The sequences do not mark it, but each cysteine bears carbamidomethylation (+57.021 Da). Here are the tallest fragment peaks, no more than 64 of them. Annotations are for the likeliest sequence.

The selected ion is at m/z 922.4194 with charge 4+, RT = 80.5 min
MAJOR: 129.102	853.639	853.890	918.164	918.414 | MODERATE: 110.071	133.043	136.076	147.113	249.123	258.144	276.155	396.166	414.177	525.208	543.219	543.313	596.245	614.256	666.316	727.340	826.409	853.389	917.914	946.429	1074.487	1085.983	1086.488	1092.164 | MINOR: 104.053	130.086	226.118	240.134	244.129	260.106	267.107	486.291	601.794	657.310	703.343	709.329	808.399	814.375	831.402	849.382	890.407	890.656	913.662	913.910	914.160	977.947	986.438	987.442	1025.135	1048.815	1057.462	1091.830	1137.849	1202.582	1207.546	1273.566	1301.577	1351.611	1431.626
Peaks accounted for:
147.113  y1 +K
276.155  y2 +E
486.291  y4 +PL
543.313  y5 +G
703.343  y6 +C
831.402  y7 +Q
946.429  y8 +D
1074.487  y9 +Q
1202.582  y10 +K
601.794  y10^2+
666.316  y11^2+ +E
977.947  y16^2+
1085.983  y18^2+ +SE
1207.546  y20^2+ +DK
1301.577  y22^2+ +GM
987.442  y25^3+ +VCV
1025.135  y26^3+ +I
1048.815  y27^3+ +A
1091.830  y28^3+ +E
853.389  y29^4+ +H
414.177  b3 +EFH
543.219  b4 +E
614.256  b5 +A
727.340  b6 +I
826.409  b7 +V
986.438  b8 +C
1273.566  b11 +VGM
129.102  y1-H2O
130.086  y1-NH3
258.144  y2-H2O
814.375  y7-NH3
1057.462  y9-NH3
657.310  y11-H2O^2+
396.166  b3-H2O
525.208  b4-H2O
596.245  b5-H2O
709.329  b6-H2O
808.399  b7-H2O
249.123  a2
917.914  prec-H2O^4+
918.164  prec-NH3^4+
244.129  int(DK)
260.106  int(VC)
267.107  int(HE)
104.053  immonium M
110.071  immonium H
133.043  immonium C(cam)
136.076  immonium Y
853.639  y29^4+ isotope
853.890  y29^4+ 2nd isotope
918.414  prec-NH3^4+ isotope
1086.488  y18^2+ isotope
1092.164  y28^3+ isotope
Sequence: EFHEAIVCVGMDKSEIMYTDEKQDQCGPLEK [confident]
Elemental formula: C156H244N40O55S4; Calculated mass: 3685.6409 Da; Bond coverage: 21 of 30; Organism: Equus caballus; Neutral mass: 3685.648 Da

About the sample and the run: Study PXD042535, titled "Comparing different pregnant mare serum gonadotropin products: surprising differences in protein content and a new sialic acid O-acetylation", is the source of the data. Organism: Equus caballus. Sample details: material: pregnant mare serum gonadotropin product; product: company D. The enzyme used for digestion was trypsin. Which instrument? Q Exactive.